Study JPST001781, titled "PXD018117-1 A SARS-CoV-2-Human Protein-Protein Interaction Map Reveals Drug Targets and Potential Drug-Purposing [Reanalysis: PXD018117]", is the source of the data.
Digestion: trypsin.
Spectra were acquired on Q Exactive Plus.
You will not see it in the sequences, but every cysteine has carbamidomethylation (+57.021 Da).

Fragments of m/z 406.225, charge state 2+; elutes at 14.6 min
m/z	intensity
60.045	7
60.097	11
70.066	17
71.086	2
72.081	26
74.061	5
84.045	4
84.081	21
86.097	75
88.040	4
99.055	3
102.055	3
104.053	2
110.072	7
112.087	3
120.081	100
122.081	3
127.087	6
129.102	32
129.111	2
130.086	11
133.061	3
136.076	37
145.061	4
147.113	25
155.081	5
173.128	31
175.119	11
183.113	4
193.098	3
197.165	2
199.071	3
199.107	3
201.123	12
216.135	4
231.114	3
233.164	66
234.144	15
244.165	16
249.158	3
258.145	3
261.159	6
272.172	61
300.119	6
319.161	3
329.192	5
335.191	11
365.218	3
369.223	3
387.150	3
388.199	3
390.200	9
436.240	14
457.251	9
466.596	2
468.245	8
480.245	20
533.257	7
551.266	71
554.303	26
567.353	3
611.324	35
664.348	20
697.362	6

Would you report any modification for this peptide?
Negative.

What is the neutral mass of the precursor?
In daltons, 810.435, from (m/z − 1.00728) × 2.

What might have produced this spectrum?
SLGPGAGPR
Probability: 99%

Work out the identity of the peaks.
60.045,a1
70.066,P immonium
86.097,L/I immonium
112.087,R-NH3 immonium
173.128,a2
175.119,y1
183.113,b2-H2O
201.123,b2
258.145,b3
272.172,y2
329.192,y3
457.251,y5
554.303,y6
611.324,y7

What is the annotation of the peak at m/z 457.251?
m/z 457.251, ion y5, the last 5 residues (GAGPR), charge 1+.

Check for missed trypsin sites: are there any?
There are none.

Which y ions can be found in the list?
y1, y2, y3, y5, y6 and y7.